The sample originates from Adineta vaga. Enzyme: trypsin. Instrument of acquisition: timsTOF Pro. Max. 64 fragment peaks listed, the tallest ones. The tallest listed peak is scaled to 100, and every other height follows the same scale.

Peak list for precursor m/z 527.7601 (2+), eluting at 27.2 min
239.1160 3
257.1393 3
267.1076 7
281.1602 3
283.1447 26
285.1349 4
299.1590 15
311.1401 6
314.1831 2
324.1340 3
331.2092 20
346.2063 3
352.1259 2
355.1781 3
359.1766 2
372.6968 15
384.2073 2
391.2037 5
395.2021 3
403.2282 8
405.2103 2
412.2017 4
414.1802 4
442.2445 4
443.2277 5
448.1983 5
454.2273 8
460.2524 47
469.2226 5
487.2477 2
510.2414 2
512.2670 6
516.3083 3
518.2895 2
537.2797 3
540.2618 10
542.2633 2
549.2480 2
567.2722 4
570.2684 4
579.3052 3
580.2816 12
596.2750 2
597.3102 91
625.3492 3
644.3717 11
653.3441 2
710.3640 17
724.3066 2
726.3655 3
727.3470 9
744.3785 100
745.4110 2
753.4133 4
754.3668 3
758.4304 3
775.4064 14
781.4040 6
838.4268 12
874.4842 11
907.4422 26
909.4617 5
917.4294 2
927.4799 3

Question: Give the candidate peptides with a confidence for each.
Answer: FYFHEGVR, confident, 99%

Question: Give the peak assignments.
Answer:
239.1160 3 int(HE-CO)
257.1393 3 int(FH-CO)
267.1076 7 int(HE)
281.1602 3 ?
283.1447 26 a2
285.1349 4 int(FH)
299.1590 15 y5^2
311.1401 6 b2
314.1831 2 y3-NH3
324.1340 3 ?
331.2092 20 y3
346.2063 3 ?
352.1259 2 ?
355.1781 3 ?
359.1766 2 ?
372.6968 15 y6^2
384.2073 2 ?
391.2037 5 ?
395.2021 3 ?
403.2282 8 ?
405.2103 2 ?
412.2017 4 ?
414.1802 4 int(FHE)
442.2445 4 y4-H2O
443.2277 5 y4-NH3
448.1983 5 int(YFH)
454.2273 8 y7^2
460.2524 47 y4
469.2226 5 ?
487.2477 2 ?
510.2414 2 ?
512.2670 6 ?
516.3083 3 ?
518.2895 2 ?
537.2797 3 ?
540.2618 10 ?
542.2633 2 ?
549.2480 2 ?
567.2722 4 ?
570.2684 4 ?
579.3052 3 y5-H2O
580.2816 12 y5-NH3
596.2750 2 ?
597.3102 91 y5
625.3492 3 ?
644.3717 11 ?
653.3441 2 ?
710.3640 17 ?
724.3066 2 b5
726.3655 3 y6-H2O
727.3470 9 y6-NH3
744.3785 100 y6
745.4110 2 ?
753.4133 4 ?
754.3668 3 ?
758.4304 3 ?
775.4064 14 ?
781.4040 6 ?
838.4268 12 ?
874.4842 11 ?
907.4422 26 y7
909.4617 5 ?
917.4294 2 ?
927.4799 3 ?